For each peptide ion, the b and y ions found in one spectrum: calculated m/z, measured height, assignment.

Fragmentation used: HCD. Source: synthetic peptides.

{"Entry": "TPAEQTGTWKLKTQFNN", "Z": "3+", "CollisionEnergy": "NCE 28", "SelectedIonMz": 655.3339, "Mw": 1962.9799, "productMz": [133.061, 199.108, 247.104, 270.145, 394.172, 399.187, 527.246, 589.819, 628.294, 640.343, 685.315, 751.373, 783.407, 847.928, 859.449, 864.457, 883.447, 916.471, 931.973], "relInt": [58, 33, 25, 17, 25, 17, 8, 8, 8, 8, 8, 17, 33, 33, 25, 25, 100, 25, 33], "label": ["y_1", "b_2", "y_2", "b_3", "y_3", "b_4", "b_5", "y_9^2", "b_6", "y_10^2", "b_7", "y_6", "y_13^2", "y_14^2", "b_15^2", "y_7", "y_15^2", "b_16^2", "y_16^2"]}

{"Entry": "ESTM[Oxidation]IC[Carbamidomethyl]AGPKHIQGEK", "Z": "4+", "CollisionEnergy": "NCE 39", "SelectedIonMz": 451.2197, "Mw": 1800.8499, "productMz": [147.113, 217.082, 231.121, 276.155, 333.177, 355.533, 356.193, 420.240, 461.235, 468.767, 497.277, 532.796, 574.320, 612.811, 669.353, 711.378, 839.473, 936.526, 993.548, 1064.585], "relInt": [100, 7, 47, 9, 75, 6, 27, 7, 49, 28, 42, 37, 46, 66, 21, 62, 16, 11, 13, 10], "label": ["y_1", "b_2", "y_4^2", "y_2", "y_3", "y_10^3", "y_6^2", "y_7^2", "y_4", "y_8^2", "y_9^2", "y_10^2", "y_5", "y_11^2", "y_12^2", "y_6", "y_7", "y_8", "y_9", "y_10"]}

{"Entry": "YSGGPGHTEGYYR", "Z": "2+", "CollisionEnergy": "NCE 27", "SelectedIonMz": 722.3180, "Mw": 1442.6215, "productMz": [175.119, 251.103, 540.249, 558.267, 568.760, 597.270, 640.786, 656.279, 687.310, 757.326, 788.357, 886.369, 925.416, 982.438, 1079.490, 1106.454, 1193.533, 1269.517], "relInt": [10, 4, 57, 21, 39, 100, 66, 17, 14, 8, 38, 9, 16, 7, 23, 8, 13, 7], "label": ["y_1", "b_2", "y_9^2", "y_4", "y_10^2", "y_11^2", "y_12^2", "b_7", "y_5", "b_8", "y_6", "b_9", "y_7", "y_8", "y_9", "b_11", "y_11", "b_12"]}

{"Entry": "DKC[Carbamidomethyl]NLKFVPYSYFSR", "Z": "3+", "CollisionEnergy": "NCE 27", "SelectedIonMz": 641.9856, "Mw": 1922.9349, "productMz": [175.119, 244.129, 262.151, 380.195, 404.160, 409.219, 453.729, 460.219, 503.263, 509.753, 518.203, 551.789, 572.283, 631.287, 633.321, 647.335, 659.315, 676.837, 759.382, 760.898, 822.378, 840.914, 906.450, 919.431, 1005.519, 1018.499, 1165.568], "relInt": [4, 7, 2, 3, 4, 5, 20, 100, 45, 7, 2, 5, 9, 11, 7, 3, 34, 2, 9, 3, 17, 15, 5, 90, 20, 4, 4], "label": ["y_1", "b_2", "y_2", "b_6^2", "b_3", "y_3", "b_7^2", "y_7^2", "b_8^2", "y_8^2", "b_4", "b_9^2", "y_4", "b_5", "b_10^2", "y_10^2", "y_5", "b_11^2", "b_6", "y_12^2", "y_6", "y_13^2", "b_7", "y_7", "b_8", "y_8", "y_9"]}

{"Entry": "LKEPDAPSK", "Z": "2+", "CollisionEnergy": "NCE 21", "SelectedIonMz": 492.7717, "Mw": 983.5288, "productMz": [147.113, 242.186, 331.198, 371.229, 402.235, 436.230, 517.262, 583.309, 614.314, 654.346, 743.357, 871.452], "relInt": [1, 58, 5, 40, 20, 26, 1, 15, 71, 2, 100, 1], "label": ["y_1", "b_2", "y_3", "b_3", "y_4", "y_8^2", "y_5", "b_5", "y_6", "b_6", "y_7", "y_8"]}